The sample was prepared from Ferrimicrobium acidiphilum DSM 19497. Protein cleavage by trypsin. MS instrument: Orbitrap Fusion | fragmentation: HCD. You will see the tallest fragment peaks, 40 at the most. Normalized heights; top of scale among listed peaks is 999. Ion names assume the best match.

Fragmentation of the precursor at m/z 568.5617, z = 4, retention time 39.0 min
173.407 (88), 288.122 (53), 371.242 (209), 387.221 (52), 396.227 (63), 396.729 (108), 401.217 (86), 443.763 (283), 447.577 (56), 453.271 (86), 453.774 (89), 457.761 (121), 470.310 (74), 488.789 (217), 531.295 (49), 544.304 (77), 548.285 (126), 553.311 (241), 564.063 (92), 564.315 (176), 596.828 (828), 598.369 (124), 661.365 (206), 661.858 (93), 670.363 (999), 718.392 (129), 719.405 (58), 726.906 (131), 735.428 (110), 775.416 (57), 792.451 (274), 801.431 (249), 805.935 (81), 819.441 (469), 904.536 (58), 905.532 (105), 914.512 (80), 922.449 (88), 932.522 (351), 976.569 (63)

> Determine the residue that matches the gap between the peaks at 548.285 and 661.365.
The step is 113.080; leucine or isoleucine (L/I) has residue mass 113.084 and matches it.

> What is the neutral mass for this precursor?
The calculation (m/z − 1.00728) × 4 returns 2270.218 Da.

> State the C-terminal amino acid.
The residue is arginine (R).

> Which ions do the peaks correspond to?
[(371.242, "y3 +PVR"), (470.310, "y4 +V"), (598.369, "y5 +Q"), (735.428, "y6 +H"), (792.451, "y7 +G"), (396.729, "y7^2+"), (905.532, "y8 +L"), (453.271, "y8^2+"), (976.569, "y9 +A"), (488.789, "y9^2+"), (553.311, "y10^2+ +E"), (596.828, "y11^2+ +S"), (670.363, "y12^2+ +F"), (726.906, "y13^2+ +L"), (805.935, "y15^2+ +GT"), (548.285, "b4"), (661.365, "b5 +L"), (718.392, "b6 +G"), (819.441, "b7 +T"), (932.522, "b8 +L"), (775.416, "y7-NH3"), (544.304, "y10-H2O^2+"), (801.431, "b7-H2O"), (401.217, "b7-H2O^2+"), (914.512, "b8-H2O"), (457.761, "b8-H2O^2+"), (531.295, "b9-H2O^2+"), (564.063, "p-H2O^4+"), (288.122, "int SEA"), (453.774, "y8^2+ iso1"), (564.315, "p-H2O^4+ iso1")]

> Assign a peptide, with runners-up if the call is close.
YREVLGTLFSEALGHQVPVR, probability 99%

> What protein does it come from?
Chromosomal replication initiator protein DnaA (dnaA1, A0A0D8FTJ1), residues 58 to 77.

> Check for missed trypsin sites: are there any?
Yes, 1; the enzyme did not cut after R2.

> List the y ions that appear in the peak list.
y3, y4, y5, y6, y7, y8, y9, y10, y11, y12, y13 and y15.

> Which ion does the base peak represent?
Peak at m/z 670.363, assigned y12^2+: the last 12 residues (FSEALGHQVPVR), charge 2+.